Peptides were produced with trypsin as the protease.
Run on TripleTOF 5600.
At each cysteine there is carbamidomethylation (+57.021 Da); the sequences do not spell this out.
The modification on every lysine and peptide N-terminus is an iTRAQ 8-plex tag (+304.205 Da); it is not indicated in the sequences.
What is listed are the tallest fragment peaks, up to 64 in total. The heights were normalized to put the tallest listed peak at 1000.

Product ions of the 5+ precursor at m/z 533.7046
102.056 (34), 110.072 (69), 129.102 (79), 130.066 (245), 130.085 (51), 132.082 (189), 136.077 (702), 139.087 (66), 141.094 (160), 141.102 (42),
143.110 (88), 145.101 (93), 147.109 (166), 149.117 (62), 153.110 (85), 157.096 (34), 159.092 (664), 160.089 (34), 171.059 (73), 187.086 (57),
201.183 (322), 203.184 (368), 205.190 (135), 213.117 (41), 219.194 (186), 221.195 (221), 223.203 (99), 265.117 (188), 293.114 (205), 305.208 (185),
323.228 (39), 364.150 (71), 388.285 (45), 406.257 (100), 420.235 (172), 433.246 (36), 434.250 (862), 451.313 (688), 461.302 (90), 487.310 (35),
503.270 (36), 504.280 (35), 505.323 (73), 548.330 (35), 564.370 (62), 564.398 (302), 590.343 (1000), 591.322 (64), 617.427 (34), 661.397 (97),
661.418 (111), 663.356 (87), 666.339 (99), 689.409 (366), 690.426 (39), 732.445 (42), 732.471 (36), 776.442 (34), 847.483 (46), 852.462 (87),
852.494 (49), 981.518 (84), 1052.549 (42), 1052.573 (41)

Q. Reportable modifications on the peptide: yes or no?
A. Modifications to report: none.

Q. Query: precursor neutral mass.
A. Neutral mass: 2663.487 Da; formula: (m/z − 1.00728) × 5.

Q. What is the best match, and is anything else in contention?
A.
1. EVGVYEALKDDSWLK, 0.99

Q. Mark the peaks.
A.
mz,ion
590.34,b3
434.25,b1
136.08,immonium Y
451.31,y1
159.09,immonium W
689.41,b4
564.40,y2
305.21,tag ion
661.42,a4
406.26,a1
663.36,KDD internal
852.46,b5
981.52,b6
129.10,VG-CO internal
505.32,a2
364.15,YEA internal
1052.55,b7
732.47,y3-H2O
548.33,KD internal
157.10,VG internal
776.44,LKDD internal
617.43,ALK internal

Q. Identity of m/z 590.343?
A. mz=590.343; ion=b3; description=the first 3 residues (EVG), charge 1+

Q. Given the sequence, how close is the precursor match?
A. The calculated m/z is 533.7060, so the error is -2.7 ppm.